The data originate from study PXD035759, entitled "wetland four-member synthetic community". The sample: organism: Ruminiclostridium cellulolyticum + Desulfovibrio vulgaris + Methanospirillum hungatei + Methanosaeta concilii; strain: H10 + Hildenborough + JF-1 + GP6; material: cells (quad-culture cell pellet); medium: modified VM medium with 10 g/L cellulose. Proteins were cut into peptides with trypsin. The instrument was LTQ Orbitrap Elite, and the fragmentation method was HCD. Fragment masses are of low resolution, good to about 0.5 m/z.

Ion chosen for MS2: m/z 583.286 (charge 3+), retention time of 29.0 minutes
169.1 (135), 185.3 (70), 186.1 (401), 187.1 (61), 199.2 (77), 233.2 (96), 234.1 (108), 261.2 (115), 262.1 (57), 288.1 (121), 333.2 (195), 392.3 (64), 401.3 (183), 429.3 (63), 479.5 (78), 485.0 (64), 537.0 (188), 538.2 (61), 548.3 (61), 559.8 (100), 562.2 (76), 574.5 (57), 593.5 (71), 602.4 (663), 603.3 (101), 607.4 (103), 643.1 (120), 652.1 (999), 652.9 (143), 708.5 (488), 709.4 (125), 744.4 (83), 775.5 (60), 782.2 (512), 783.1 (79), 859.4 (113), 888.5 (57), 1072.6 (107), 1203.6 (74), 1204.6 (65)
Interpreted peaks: y2 = 234.1, y4 = 392.3, y6 = 607.4, y7 = 744.4, y8 = 859.4, y10 = 1072.6, y10^2 = 537.0, y11 = 1203.6, y11^2 = 602.4, y12^2 = 652.1, y13^2 = 708.5, y14^2 = 782.2, y15^3 = 559.8, b2 = 186.1, b3 = 333.2, y11-H2O^2 = 593.5, y12-H2O^2 = 643.1, b2-NH3 = 169.1, b4-NH3 = 429.3, y11 13C = 1204.6
Best match: ANFLVMNVN[+0.9840]HSQGTSK [moderate] / ANFLVMN[+0.9840]VNHSQGTSK [very weak] / ANFLVMNVNHSQ[+0.9840]GTSK [very weak]
Precursor neutral mass: 1746.836 Da